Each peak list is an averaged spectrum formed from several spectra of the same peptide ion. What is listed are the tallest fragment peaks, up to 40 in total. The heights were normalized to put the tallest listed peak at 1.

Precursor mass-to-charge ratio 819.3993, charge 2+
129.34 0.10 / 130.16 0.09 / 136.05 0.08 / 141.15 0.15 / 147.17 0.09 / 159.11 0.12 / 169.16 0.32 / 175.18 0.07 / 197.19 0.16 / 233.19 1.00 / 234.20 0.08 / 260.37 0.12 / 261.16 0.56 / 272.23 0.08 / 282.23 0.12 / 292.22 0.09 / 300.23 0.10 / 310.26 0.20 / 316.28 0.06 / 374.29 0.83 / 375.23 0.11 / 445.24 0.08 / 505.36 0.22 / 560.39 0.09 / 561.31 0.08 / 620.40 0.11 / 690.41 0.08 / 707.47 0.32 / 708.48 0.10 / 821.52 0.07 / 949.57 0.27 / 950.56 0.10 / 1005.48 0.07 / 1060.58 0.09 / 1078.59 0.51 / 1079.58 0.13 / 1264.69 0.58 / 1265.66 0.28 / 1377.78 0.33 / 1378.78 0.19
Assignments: 147.17 -> y1, 260.37 -> y2, 505.36 -> y4, 620.40 -> y5, 707.47 -> y6, 949.57 -> y8, 1078.59 -> y9, 1264.69 -> y10, 1377.78 -> y11, 261.16 -> b2, 374.29 -> b3, 560.39 -> b4, 690.41 -> y6-NH3, 1060.58 -> y9-H2O, 233.19 -> a2, 159.11 -> immonium W, 375.23 -> b3 13C, 708.48 -> y6 13C, 950.56 -> y8 13C, 1079.58 -> y9 13C, 1265.66 -> y10 13C
Sequence: M[Oxidation]ILWEEISDNMLK
ID confidence: 0.99
Runners-up: -
Modified residues: oxidation on M1 | Elemental formula: C72H116N16O23S2 | Theoretical neutral mass: 1636.7841 Da | Cleavages seen: 9 of 12 | Order not fixed by the main ion series: M1-I2, E6-I7, N10-M11

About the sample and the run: The sample analysed here came from Zea mays. Method used for fragmentation: HCD. Fragment masses are of low resolution, good to about 0.5 m/z.